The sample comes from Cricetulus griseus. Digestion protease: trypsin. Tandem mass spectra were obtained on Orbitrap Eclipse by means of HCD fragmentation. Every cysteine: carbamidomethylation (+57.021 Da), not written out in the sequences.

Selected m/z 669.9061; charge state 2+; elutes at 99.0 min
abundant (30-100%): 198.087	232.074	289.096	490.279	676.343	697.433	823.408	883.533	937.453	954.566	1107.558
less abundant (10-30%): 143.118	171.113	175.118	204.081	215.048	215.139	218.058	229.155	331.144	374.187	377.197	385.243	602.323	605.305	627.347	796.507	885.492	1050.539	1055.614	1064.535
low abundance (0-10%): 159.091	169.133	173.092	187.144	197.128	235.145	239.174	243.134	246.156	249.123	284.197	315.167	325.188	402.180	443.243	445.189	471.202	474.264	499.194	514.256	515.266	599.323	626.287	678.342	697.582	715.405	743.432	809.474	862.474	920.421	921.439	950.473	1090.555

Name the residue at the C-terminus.
Arginine, symbol R.

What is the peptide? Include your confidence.
GLLTASVPAQLLR (confidence 0.99)

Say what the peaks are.
y6 697.433; y8 883.533; y9 954.566; y10 1055.614; y1 175.118; a2 143.118; b2 171.113; y7 796.507; b4 385.243; b3 284.197

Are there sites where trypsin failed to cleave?
No missed cleavages.

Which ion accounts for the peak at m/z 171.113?
That peak, m/z 171.113, is b2: the first 2 residues (GL), charge 1+.